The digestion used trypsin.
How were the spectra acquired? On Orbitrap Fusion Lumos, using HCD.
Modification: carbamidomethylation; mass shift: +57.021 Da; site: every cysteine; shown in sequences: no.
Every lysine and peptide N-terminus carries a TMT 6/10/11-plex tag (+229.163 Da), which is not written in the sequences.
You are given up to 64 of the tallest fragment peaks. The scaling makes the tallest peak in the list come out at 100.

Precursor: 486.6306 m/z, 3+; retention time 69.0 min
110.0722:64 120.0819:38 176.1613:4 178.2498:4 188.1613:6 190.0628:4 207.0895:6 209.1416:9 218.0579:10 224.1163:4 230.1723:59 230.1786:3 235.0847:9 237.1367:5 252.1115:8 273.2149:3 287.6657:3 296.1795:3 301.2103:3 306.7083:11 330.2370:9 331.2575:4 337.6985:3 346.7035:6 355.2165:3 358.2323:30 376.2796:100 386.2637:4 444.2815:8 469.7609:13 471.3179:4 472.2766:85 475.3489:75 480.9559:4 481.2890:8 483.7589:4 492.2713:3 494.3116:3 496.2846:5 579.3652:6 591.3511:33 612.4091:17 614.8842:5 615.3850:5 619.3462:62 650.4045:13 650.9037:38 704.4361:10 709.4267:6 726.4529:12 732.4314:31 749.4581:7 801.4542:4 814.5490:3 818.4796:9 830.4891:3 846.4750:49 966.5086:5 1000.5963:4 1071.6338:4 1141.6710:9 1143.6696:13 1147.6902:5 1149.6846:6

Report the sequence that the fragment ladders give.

The precursor appears at m/z 486.6306 with charge 3+; its neutral mass is 1456.870 Da.

y series from the C-terminal end, starting value H2O + H+ (19.018):
y1 376.2796: +357.2618 = K(+229.16)
y2 475.3489: +99.0693 = V
y3 612.4091: +137.0602 = H
y4 726.4529: +114.0438 = N
Last y -> MH+ (whole peptide): 731.42 = residues not identified by this step

Here is the b series, read from the N-terminus and starting from a proton (1.007):
b1 358.2323: +357.2250 = Q with the terminal +229.16
b2 472.2766: +114.0443 = N
b3 619.3462: +147.0696 = F
b4 732.4314: +113.0852 = L/I
b5 846.4750: +114.0436 = N
Between the last b ion and the whole peptide (MH+ - H2O): 593.39 = residues not identified by this step

The peptide in the match is QNFLNHVK, at 1456.856 Da by calculation. Caveat: nothing in these steps tells L from I.

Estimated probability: 0.99
Peak identities: 110.07 [imm H], 120.08 [imm F], 209.14 [HV-CO internal], 224.12 [NH-CO internal], 230.17 [whole tag], 237.14 [HV internal], 252.11 [NH internal], 306.71 [y3(2+)], 330.24 [a1], 355.22 [y4-NH3(2+)], 358.23 [b1], 376.28 [y1], 444.28 [a2], 472.28 [b2], 475.35 [y2], 480.96 [precursor-NH3(3+)], 483.76 [b6-NH3(2+)], 492.27 [b6(2+)], 591.35 [a3], 612.41 [y3], 619.35 [b3], 704.44 [a4], 709.43 [y4-NH3], 726.45 [y4], 732.43 [b4], 818.48 [a5], 846.48 [b5], 966.51 [b6-NH3]